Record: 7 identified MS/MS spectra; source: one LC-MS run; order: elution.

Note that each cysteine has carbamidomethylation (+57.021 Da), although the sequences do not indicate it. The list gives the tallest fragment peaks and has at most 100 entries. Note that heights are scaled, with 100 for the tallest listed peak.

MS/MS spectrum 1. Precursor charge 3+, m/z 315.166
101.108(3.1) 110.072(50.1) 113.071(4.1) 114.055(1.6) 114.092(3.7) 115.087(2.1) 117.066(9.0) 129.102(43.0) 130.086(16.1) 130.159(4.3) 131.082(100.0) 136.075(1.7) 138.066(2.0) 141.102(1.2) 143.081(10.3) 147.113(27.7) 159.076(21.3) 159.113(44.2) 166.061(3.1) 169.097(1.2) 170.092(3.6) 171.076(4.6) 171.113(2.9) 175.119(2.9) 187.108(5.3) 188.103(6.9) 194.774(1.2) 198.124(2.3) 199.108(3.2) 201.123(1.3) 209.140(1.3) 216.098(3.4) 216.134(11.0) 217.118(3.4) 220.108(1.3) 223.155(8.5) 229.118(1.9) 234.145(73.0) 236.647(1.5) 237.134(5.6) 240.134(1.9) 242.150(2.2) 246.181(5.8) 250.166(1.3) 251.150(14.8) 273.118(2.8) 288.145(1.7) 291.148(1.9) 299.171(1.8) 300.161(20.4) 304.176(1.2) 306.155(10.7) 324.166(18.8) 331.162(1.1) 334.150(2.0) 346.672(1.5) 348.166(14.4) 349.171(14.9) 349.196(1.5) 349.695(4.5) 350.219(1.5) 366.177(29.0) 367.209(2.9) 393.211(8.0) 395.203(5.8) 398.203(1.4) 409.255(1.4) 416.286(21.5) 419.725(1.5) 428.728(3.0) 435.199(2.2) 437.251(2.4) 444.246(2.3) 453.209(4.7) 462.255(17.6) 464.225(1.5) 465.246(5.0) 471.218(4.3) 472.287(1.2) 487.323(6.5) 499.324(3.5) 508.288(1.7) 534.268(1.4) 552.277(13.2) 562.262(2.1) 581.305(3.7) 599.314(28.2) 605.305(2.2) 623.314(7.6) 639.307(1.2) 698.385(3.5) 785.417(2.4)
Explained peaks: 101.11 = immonium K | 110.07 = immonium H | 129.10 = y1-H2O | 130.09 = y1-NH3 | 131.08 = a2 | 147.11 = y1 | 159.08 = b2 | 159.11 = int. SV-CO | 169.10 = int. SV-H2O | 187.11 = int. SV | 201.12 = int. LD-CO | 209.14 = int. VH-CO | 216.13 = y2-H2O | 217.12 = y2-NH3 | 223.16 = int. HL-CO | 229.12 = int. LD | 234.15 = y2 | 237.13 = int. VH | 251.15 = int. HL | 300.16 = y5++ | 306.16 = int. SVH-H2O | 324.17 = int. SVH | 331.16 = y3-H2O | 346.67 = b7-H2O++ | 349.17 = y3 | 349.70 = y6++ | 350.22 = int. VHL | 366.18 = int. HLD | 393.21 = y7++ | 395.20 = int. ASVH | 419.73 = y8-H2O++ | 428.73 = y8++ | 437.25 = int. SVHL | 444.25 = y4-H2O | 453.21 = int. HLDS | 462.26 = y4 | 464.23 = b5-H2O | 465.25 = int. VHLD | 581.31 = y5-H2O | 599.31 = y5 | 698.39 = y6 | 785.42 = y7
Proposed sequence: SASVHLDSK, probability 99%
Calculated monoisotopic mass: 942.4771 Da | Matched intensity: 77% | Taxon: Homo sapiens

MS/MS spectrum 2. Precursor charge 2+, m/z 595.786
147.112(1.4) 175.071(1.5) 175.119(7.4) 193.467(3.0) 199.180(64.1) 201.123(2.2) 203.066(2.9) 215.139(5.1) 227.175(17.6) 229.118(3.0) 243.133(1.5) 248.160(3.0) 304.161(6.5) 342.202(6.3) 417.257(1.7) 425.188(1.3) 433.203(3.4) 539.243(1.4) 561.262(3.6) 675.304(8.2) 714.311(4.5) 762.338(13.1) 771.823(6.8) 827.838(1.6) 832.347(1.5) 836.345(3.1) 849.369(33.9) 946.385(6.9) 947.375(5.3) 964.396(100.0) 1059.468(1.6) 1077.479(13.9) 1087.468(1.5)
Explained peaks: 175.07 = int. SS | 175.12 = y1 | 199.18 = a2 | 201.12 = int. LD-CO | 203.07 = int. DS | 227.18 = b2 | 229.12 = int. LD | 304.16 = y2 | 342.20 = b3 | 425.19 = y7++ | 433.20 = y3 | 539.24 = y9++ | 561.26 = y4 | 675.30 = y5 | 762.34 = y6 | 832.35 = y7-NH3 | 849.37 = y7 | 946.39 = y8-H2O | 947.38 = y8-NH3 | 964.40 = y8 | 1059.47 = y9-H2O | 1077.48 = y9
Proposed sequence: LLDSSNQEER, probability 99%
Calculated monoisotopic mass: 1189.5575 Da | Matched intensity: 90% | Taxon: Homo sapiens

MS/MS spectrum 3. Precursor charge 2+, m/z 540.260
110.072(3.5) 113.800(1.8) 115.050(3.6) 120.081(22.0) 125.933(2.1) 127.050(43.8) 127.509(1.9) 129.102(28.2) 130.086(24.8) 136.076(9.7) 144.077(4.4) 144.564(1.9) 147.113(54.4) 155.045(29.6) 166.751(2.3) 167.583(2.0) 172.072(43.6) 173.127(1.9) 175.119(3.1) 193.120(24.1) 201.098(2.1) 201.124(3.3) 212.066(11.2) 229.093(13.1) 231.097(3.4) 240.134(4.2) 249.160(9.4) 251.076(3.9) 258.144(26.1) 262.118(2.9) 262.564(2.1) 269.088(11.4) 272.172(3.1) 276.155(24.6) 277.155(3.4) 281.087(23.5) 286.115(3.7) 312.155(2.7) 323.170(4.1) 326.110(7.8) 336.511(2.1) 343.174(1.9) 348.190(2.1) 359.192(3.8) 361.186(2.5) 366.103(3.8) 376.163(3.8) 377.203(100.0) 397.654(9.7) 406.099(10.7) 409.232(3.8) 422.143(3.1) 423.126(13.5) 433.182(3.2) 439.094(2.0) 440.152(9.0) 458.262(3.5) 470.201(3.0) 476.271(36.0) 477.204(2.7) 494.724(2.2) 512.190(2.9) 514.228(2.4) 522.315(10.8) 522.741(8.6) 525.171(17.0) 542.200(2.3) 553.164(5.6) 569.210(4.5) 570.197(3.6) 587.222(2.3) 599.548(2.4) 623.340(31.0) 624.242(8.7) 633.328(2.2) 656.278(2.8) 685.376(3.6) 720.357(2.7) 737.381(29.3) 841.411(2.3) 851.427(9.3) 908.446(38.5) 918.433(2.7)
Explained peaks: 120.08 = immonium F | 129.10 = y1-H2O | 130.09 = y1-NH3 | 144.08 = a2 | 147.11 = y1 | 155.05 = b2-NH3 | 172.07 = b2 | 173.13 = int. VT-CO | 201.10 = a3 | 201.12 = int. VT | 212.07 = b3-NH3 | 229.09 = b3 | 231.10 = int. TE | 258.14 = y2-H2O | 262.12 = int. NF | 276.16 = y2 | 286.12 = int. NGN | 326.11 = b4-NH3 | 348.19 = int. FVT | 359.19 = y3-H2O | 361.19 = int. NFV | 376.16 = int. NNF | 377.20 = y3 | 433.18 = int. GNNF | 440.15 = b5-NH3 | 458.26 = y4-H2O | 476.27 = y4 | 587.22 = b6-NH3 | 623.34 = y5 | 720.36 = y6-NH3 | 737.38 = y6 | 851.43 = y7 | 908.45 = y8
Proposed sequence: GNGNNFVTEK, probability 99%
Calculated monoisotopic mass: 1078.5043 Da | Matched intensity: 65% | Taxon: Homo sapiens

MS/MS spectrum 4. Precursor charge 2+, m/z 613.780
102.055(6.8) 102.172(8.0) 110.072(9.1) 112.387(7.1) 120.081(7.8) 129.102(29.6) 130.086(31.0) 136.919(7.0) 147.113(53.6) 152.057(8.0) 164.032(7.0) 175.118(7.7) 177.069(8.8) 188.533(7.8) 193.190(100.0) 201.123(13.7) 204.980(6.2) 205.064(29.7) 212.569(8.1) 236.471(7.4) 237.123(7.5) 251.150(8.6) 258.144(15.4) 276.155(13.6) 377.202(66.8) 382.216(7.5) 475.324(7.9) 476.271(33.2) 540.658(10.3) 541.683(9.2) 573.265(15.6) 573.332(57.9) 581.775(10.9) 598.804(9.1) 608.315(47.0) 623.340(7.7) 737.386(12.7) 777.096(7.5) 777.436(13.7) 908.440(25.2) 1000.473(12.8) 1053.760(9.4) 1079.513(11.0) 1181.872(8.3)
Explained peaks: 102.06 = immonium E | 120.08 = immonium F | 129.10 = y1-H2O | 130.09 = y1-NH3 | 147.11 = y1 | 177.07 = a2 | 205.06 = b2 | 258.14 = y2-H2O | 276.16 = y2 | 377.20 = y3 | 476.27 = y4 | 581.78 = precursor-CH4SO++ | 623.34 = y5 | 737.39 = y6 | 908.44 = y8 | 1079.51 = y10
Proposed sequence: M[Oxidation]GNGNNFVTEK, probability 90%
Calculated monoisotopic mass: 1225.5397 Da | Matched intensity: 46% | Taxon: Homo sapiens

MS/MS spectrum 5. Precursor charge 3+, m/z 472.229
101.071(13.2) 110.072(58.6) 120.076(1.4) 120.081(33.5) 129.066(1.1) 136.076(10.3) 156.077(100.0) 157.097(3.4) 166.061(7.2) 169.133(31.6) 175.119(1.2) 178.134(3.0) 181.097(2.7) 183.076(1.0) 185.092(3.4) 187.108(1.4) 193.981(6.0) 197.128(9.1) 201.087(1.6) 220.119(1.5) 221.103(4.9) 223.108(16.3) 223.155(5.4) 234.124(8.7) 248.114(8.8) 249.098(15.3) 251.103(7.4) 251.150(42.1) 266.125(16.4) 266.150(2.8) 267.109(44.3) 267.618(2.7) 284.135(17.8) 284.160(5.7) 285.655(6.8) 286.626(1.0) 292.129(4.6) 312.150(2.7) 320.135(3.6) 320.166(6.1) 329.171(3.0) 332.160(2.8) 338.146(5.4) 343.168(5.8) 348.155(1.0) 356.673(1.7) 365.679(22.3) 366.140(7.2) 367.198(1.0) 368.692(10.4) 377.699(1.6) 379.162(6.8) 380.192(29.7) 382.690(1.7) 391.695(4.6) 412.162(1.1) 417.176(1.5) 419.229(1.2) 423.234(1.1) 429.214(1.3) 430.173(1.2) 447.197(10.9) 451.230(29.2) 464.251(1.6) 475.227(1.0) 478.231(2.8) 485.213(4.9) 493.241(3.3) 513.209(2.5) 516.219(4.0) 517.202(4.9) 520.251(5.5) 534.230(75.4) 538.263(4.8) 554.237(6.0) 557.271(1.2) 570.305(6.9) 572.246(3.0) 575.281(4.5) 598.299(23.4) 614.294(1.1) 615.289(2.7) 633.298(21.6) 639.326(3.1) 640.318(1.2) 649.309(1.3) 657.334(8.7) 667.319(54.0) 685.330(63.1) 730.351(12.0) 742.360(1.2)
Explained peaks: 101.07 = immonium Q | 110.07 = immonium H | 120.08 = immonium F | 136.08 = immonium Y | 156.08 = y1 | 157.10 = int. SP-CO | 169.13 = int. PV-CO | 183.08 = int. EA-H2O | 185.09 = int. SP | 187.11 = int. VS | 197.13 = int. PV | 201.09 = int. EA | 223.11 = int. SY-CO | 223.16 = a2 | 251.10 = int. SY | 251.15 = b2 | 266.13 = y2-H2O | 266.15 = int. SPV-H2O | 267.11 = y2-NH3 | 267.62 = y4++ | 284.14 = y2 | 284.16 = int. SPV | 292.13 = int. YQ | 320.14 = int. HEA-H2O | 332.16 = int. FSP | 338.15 = int. HEA | 343.17 = b6++ | 348.16 = int. EAF | 356.67 = y6-H2O++ | 365.68 = y6++ | 379.16 = int. SYQ | 380.19 = b3 | 382.69 = b7-H2O++ | 391.70 = b7++ | 423.23 = a4 | 430.17 = y3-NH3 | 447.20 = y3 | 451.23 = b4 | 478.23 = int. VSYQ | 485.21 = int. HEAF | 516.22 = y4-H2O | 517.20 = y4-NH3 | 534.23 = y4 | 557.27 = b10-H2O++ | 570.31 = a5 | 575.28 = int. PVSYQ | 598.30 = b5 | 615.29 = y5-H2O | 633.30 = y5 | 657.33 = a6 | 667.32 = b6-H2O | 685.33 = b6 | 730.35 = y6
Proposed sequence: LHEAFSPVSYQH, probability 99%
Calculated monoisotopic mass: 1413.6677 Da | Matched intensity: 86% | Taxon: Homo sapiens

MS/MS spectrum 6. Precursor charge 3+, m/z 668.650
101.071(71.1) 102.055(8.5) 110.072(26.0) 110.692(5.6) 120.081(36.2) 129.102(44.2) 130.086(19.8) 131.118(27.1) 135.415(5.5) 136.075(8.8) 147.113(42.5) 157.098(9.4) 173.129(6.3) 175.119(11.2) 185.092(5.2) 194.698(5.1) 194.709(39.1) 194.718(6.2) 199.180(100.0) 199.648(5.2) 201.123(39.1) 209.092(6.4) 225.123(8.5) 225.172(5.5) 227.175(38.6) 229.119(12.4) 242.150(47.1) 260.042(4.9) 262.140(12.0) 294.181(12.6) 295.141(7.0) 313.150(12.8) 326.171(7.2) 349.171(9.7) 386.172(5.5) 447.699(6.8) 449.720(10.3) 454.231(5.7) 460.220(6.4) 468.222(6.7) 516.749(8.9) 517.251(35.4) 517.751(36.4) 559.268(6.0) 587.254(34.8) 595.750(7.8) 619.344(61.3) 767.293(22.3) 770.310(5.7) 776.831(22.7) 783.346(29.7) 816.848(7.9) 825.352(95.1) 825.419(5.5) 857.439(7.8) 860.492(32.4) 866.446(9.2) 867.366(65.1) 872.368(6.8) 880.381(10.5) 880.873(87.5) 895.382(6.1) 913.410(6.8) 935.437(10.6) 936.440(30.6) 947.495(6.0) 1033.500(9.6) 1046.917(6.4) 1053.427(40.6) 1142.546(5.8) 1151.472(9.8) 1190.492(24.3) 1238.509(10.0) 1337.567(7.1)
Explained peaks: 101.07 = immonium Q | 102.06 = immonium E | 110.07 = immonium H | 120.08 = immonium F | 129.10 = y1-H2O | 130.09 = y1-NH3 | 147.11 = y1 | 157.10 = int. PS-CO | 185.09 = int. PS | 199.18 = a2 | 227.18 = b2 | 242.15 = int. LQ | 262.14 = y2 | 295.14 = int. QPS-H2O | 313.15 = int. QPS | 349.17 = y3 | 460.22 = int. PSQF | 595.75 = y10++ | 770.31 = y6 | 776.83 = y13++ | 816.85 = y14-NH3++ | 825.35 = y14++ | 867.37 = y7 | 880.38 = y15-H2O++ | 880.87 = y15-NH3++ | 1053.43 = y9 | 1190.49 = y10 | 1337.57 = y11
Proposed sequence: LLQPSQFHGEPCNFSDK, probability 99%
Calculated monoisotopic mass: 2002.9207 Da | Matched intensity: 57% | Taxon: Homo sapiens

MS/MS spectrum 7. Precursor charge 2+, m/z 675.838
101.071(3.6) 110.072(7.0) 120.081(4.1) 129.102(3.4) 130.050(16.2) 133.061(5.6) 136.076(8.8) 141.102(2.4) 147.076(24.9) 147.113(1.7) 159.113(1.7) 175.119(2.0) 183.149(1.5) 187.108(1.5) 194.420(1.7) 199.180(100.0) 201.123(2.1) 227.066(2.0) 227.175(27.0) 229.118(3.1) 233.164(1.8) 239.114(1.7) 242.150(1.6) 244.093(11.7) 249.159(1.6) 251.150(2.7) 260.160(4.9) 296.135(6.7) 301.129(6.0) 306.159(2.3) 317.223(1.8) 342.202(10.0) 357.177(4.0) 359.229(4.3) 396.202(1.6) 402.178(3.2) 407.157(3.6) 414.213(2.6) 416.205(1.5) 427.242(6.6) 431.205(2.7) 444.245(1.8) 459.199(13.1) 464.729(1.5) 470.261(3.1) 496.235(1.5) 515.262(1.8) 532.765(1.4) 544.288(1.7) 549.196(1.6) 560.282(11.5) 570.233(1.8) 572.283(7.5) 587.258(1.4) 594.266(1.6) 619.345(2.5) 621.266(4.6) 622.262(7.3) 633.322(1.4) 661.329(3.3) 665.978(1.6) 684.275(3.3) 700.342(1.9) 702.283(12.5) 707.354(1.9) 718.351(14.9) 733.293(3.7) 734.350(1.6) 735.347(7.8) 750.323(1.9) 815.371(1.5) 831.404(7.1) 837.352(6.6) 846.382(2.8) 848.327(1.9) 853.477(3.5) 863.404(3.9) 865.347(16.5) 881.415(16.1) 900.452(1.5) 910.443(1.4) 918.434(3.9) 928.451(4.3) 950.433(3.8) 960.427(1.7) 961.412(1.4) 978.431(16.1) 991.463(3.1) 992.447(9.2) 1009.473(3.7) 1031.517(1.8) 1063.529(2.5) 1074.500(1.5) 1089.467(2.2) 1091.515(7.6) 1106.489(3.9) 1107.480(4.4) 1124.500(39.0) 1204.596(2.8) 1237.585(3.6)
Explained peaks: 101.07 = immonium Q | 110.07 = immonium H | 130.05 = y1-NH3 | 136.08 = immonium Y | 147.08 = y1 | 199.18 = a2 | 201.12 = int. ID-CO | 227.18 = b2 | 229.12 = int. ID | 239.11 = int. TH | 242.15 = y2-H2O | 244.09 = int. DQ | 260.16 = y2 | 296.14 = int. GTH | 301.13 = int. HY | 342.20 = b3 | 357.18 = int. IDQ | 402.18 = int. THY | 407.16 = int. DQY | 414.21 = int. HYL | 459.20 = int. YGTH | 464.73 = b8++ | 470.26 = b4 | 496.24 = y8-H2O++ | 515.26 = int. THYL | 560.28 = y4 | 633.32 = b5 | 661.33 = y5 | 700.34 = y6-H2O | 718.35 = y6 | 863.40 = y7-H2O | 881.42 = y7 | 900.45 = a8 | 910.44 = b8-H2O | 928.45 = b8 | 991.46 = y8-H2O | 992.45 = y8-NH3 | 1009.47 = y8 | 1091.52 = b9 | 1106.49 = y9-H2O | 1107.48 = y9-NH3 | 1124.50 = y9 | 1204.60 = b10 | 1237.59 = y10
Proposed sequence: LIDQYGTHYLQ, probability 99%
Calculated monoisotopic mass: 1349.6616 Da | Matched intensity: 67% | Taxon: Homo sapiens

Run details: Derived from Homo sapiens. The sample: extract: depleted plasma, basic reversed-phase peptide fraction; fraction: 1. Fragmented using HCD.